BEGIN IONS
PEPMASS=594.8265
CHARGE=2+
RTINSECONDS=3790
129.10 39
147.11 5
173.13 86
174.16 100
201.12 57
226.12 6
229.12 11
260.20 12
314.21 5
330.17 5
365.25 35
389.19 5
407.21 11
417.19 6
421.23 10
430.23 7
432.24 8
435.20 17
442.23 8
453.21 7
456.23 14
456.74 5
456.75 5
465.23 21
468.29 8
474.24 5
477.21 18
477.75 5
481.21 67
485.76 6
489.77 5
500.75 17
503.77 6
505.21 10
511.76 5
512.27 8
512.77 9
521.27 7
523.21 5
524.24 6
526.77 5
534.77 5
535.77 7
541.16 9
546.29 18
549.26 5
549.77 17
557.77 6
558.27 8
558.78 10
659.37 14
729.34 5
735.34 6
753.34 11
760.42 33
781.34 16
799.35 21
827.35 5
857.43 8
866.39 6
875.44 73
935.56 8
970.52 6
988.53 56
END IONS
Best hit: SLIDTLNGDLK (high)
Molecular formula: C51H89N13O19
Calculated mass: 1187.6398 Da
Explained intensity: 43%
Bond coverage: 8 of 10
Residues whose order the peaks leave open: S1-L2, G8-D9
Peak labels: 129.10 is y1-18 | 147.11 is y1 | 173.13 is a2 | 201.12 is b2 | 260.20 is y2 | 314.21 is b3 | 330.17 is internal IDT | 432.24 is y4 | 485.76 is y9-18(2+) | 512.27 is b5-18 | 546.29 is y5 | 659.37 is y6 | 760.42 is y7 | 857.43 is y8-18 | 875.44 is y8 | 970.52 is y9-18 | 988.53 is y9

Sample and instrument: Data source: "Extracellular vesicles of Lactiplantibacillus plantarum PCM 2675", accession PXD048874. Proteins were cut into peptides with trypsin. Spectra from Q Exactive HF.